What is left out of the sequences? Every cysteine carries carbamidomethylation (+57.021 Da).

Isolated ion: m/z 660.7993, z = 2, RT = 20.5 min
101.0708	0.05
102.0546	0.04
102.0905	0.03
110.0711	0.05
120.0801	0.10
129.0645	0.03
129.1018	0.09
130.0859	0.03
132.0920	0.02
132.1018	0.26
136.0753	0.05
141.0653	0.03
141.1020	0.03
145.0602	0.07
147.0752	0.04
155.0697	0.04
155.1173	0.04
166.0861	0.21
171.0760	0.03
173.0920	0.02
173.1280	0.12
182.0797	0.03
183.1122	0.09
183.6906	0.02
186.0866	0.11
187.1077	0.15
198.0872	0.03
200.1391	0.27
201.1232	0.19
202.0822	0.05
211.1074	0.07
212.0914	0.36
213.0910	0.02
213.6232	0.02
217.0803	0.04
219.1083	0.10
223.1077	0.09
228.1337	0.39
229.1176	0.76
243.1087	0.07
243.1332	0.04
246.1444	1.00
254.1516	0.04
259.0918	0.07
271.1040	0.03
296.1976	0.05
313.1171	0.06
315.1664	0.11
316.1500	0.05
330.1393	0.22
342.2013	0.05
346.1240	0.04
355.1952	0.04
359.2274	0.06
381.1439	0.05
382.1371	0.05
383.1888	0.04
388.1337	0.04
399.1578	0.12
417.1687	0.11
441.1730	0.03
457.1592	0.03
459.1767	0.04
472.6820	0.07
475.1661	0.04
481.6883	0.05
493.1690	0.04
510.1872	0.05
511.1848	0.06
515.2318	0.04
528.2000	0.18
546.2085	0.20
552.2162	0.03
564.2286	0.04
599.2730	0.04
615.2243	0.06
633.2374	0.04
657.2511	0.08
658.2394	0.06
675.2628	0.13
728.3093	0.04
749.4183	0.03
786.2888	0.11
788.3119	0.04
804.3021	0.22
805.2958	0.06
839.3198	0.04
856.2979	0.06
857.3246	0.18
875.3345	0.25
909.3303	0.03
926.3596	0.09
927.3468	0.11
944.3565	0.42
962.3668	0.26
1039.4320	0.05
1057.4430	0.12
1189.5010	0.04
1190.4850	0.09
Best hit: SGGQSEEEASINL
Certainty: 99%
Modifications: none
Chemical formula: C52H85N15O25
Calculated monoisotopic mass: 1319.5841 Da
Explained intensity: 64%
Backbone bonds with an ion: 11 of 12
Protein: Fructose-bisphosphate aldolase A (ALDOA, P04075)
Location: 272-284
Assigned peaks:
132.1018 y1
246.1444 y2
359.2274 y3
145.0602 b2
202.0822 b3
330.1393 b4
417.1687 b5
546.2085 b6
675.2628 b7
804.3021 b8
875.3345 b9
962.3668 b10
1189.5010 b12
228.1337 y2-H2O
229.1176 y2-NH3
342.2013 y3-NH3
313.1171 b4-NH3
399.1578 b5-H2O
528.2000 b6-H2O
657.2511 b7-H2O
658.2394 b7-NH3
786.2888 b8-H2O
857.3246 b9-H2O
944.3565 b10-H2O
1057.4430 b11-H2O
173.1280 internal SI-CO
183.1122 internal SI-H2O
186.0866 internal GQ
201.1232 internal SI
217.0803 internal SE
243.1087 internal GGQ
259.0918 internal EE
315.1664 internal SIN
346.1240 internal SEE
388.1337 internal EEE
475.1661 internal SEEE
101.0708 immonium Q
102.0546 immonium E

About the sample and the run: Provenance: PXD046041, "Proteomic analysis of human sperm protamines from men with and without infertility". Sample from Homo sapiens. Experimental condition: material: sperm; extract: acid-extracted protamines, gel bands of protamine 1 and 2. Peptides were produced with chymotrypsin as the protease. Mass spectrometer: Orbitrap Fusion Lumos.